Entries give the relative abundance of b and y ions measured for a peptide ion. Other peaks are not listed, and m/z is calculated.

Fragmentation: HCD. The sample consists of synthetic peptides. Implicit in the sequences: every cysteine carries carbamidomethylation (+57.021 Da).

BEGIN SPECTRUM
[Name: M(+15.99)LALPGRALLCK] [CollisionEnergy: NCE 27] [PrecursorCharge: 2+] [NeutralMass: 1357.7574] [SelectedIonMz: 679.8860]
m/z;intensidade (%);atribuição
147.113;14;y1+
261.127;45;b2+
307.143;27;y2+
332.164;64;b3+
420.228;9;y3+
445.248;18;b4+
457.766;9;y8++
514.308;5;y9++
549.826;14;y10++
914.524;100;y8+
939.544;9;b9+
1027.608;27;y9+
1052.629;18;b10+
1098.645;27;y10+
1212.659;9;b11+
END SPECTRUM

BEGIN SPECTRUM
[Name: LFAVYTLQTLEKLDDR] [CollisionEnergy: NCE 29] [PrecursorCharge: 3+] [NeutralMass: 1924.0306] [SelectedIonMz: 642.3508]
m/z;intensidade (%);atribuição
175.119;14;y1+
261.160;63;b2+
290.146;34;y2+
332.197;42;b3+
405.173;4;y3+
431.265;2;b4+
495.267;2;y8++
518.257;7;y4+
559.296;6;y9++
615.838;19;y10++
646.352;10;y5+
666.362;29;y11++
747.894;86;y12++
775.394;15;y6+
797.428;42;y13++
832.946;100;y14++
888.479;13;y7+
906.481;21;y15++
989.526;25;y8+
1117.585;20;y9+
1230.669;9;y10+
1331.717;6;y11+
1494.780;1;y12+
END SPECTRUM

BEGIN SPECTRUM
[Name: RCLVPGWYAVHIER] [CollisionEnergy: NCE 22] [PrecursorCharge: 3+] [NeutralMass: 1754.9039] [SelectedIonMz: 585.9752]
m/z;intensidade (%);atribuição
175.119;22;y1+
265.149;5;b4++
277.656;34;y4++
304.162;14;y2+
327.190;24;y5++
362.709;38;y6++
417.246;29;y3+
430.223;9;b3+
435.226;42;b7++
444.240;49;y7++
516.758;50;b8++
529.292;90;b4+
537.280;17;y8++
552.276;54;b9++
554.305;100;y4+
601.811;14;b10++
614.317;38;y10++
653.373;65;y5+
670.340;38;b11++
683.366;41;b6+
724.410;83;y6+
726.882;11;b12++
791.403;25;b13++
800.409;9;y13++
869.445;59;b7+
887.473;43;y7+
1032.508;12;b8+
1103.546;21;b9+
1130.574;5;y9+
1202.614;9;b10+
1227.627;5;y10+
END SPECTRUM

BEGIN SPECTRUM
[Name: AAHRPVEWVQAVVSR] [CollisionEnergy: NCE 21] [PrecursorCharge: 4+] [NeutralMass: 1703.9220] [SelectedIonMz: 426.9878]
m/z;intensidade (%);atribuição
175.119;6;y1+
181.113;4;y3++
230.648;9;y4++
262.151;23;y2+
330.195;2;y6++
349.523;2;b9+++
361.219;100;y3+
381.206;3;b7++
392.209;12;b10+++
415.888;4;b11+++
436.242;2;b4+
460.288;37;y4+
474.246;49;b8++
523.780;65;b9++
531.325;56;y5+
533.294;4;b5+
587.809;72;b10++
623.328;67;b11++
632.363;1;b6+
659.383;5;y6+
672.862;3;b12++
761.405;6;b7+
947.485;8;b8+
1046.553;4;b9+
END SPECTRUM

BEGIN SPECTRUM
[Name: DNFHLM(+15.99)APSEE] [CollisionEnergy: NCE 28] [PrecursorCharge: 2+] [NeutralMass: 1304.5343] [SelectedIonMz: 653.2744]
m/z;intensidade (%);atribuição
148.060;43;y1+
230.077;7;b2+
277.103;10;y2+
364.135;8;y3+
387.666;4;b6++
423.184;6;b7++
461.188;56;y4+
471.711;9;b8++
514.204;21;b4+
515.227;8;b9++
532.225;16;y5+
538.740;4;y9++
579.748;5;b10++
627.289;24;b5+
774.324;51;b6+
845.361;100;b7+
929.403;2;y8+
942.414;4;b8+
1029.446;17;b9+
1076.472;2;y9+
1158.488;15;b10+
END SPECTRUM

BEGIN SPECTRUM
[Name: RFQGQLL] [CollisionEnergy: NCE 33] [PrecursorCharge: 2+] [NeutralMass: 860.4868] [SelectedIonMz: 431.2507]
m/z;intensidade (%);atribuição
132.102;30;y1+
245.132;3;b4++
245.186;14;y2+
304.177;12;b2+
432.235;20;b3+
489.257;27;b4+
617.315;100;b5+
730.399;23;b6+
END SPECTRUM

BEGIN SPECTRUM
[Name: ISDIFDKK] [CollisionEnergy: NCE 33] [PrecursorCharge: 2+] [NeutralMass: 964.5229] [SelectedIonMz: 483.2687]
m/z;intensidade (%);atribuição
147.113;13;y1+
201.123;29;b2+
275.208;52;y2+
316.150;35;b3+
325.697;2;y5++
383.211;2;y6++
390.235;19;y3+
426.727;9;y7++
429.234;1;b4+
537.303;32;y4+
650.387;27;y5+
765.414;38;y6+
852.446;100;y7+
END SPECTRUM

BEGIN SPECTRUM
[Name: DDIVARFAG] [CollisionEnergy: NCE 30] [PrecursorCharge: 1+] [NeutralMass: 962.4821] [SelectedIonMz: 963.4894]
m/z;intensidade (%);atribuição
294.145;4;y3+
344.145;29;b3+
443.214;22;b4+
514.251;5;b5+
620.352;6;y6+
670.352;17;b6+
733.436;100;y7+
848.462;56;y8+
888.457;7;b8+
END SPECTRUM

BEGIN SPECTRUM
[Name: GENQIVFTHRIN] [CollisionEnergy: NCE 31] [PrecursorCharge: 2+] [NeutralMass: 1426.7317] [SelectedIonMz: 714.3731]
m/z;intensidade (%);atribuição
187.071;13;b2+
301.114;16;b3+
394.214;3;y6++
402.246;15;y3+
429.173;34;b4+
443.748;3;y7++
500.290;2;y8++
539.305;21;y4+
542.257;16;b5+
564.320;3;y9++
591.804;19;b10++
621.341;13;y10++
640.353;35;y5+
648.346;10;b11++
787.421;77;y6+
886.489;100;y7+
999.573;37;y8+
1026.500;2;b9+
1127.632;8;y9+
1241.675;2;y10+
END SPECTRUM